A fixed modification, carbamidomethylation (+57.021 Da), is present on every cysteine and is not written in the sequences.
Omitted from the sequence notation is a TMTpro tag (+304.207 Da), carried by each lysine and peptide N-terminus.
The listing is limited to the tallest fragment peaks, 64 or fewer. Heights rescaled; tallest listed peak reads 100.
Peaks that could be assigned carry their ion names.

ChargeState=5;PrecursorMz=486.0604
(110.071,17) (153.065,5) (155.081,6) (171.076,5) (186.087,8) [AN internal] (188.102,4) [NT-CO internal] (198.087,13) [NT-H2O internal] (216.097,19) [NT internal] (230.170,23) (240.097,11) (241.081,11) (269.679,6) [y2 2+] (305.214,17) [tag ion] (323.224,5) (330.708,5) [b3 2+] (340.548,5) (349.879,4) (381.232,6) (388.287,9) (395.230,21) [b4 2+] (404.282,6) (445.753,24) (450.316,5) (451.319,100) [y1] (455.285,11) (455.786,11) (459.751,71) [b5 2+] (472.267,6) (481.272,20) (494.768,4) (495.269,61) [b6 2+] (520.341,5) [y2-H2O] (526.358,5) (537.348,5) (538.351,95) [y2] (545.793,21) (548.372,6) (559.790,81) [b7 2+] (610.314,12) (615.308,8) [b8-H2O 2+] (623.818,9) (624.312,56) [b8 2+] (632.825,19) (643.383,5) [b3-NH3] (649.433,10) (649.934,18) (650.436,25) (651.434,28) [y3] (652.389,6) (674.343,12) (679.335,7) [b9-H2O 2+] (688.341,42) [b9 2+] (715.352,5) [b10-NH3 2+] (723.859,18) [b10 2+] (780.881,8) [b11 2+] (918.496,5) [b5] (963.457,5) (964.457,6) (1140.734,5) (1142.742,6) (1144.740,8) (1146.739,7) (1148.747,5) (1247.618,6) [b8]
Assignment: RQAEEAEEQANTNLSK
How sure: very strong, 99%
Modified residues: only the fixed ones | Calculated monoisotopic mass: 2425.2694 Da | Neutral mass: 2425.266 Da | Order taken from the database: R1-A3, T12-N13

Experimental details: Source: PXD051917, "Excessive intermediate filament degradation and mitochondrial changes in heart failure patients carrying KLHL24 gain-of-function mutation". Origin (species): Homo sapiens. Digestion: trypsin. Recorded with HCD fragmentation (instrument: Orbitrap Exploris 480).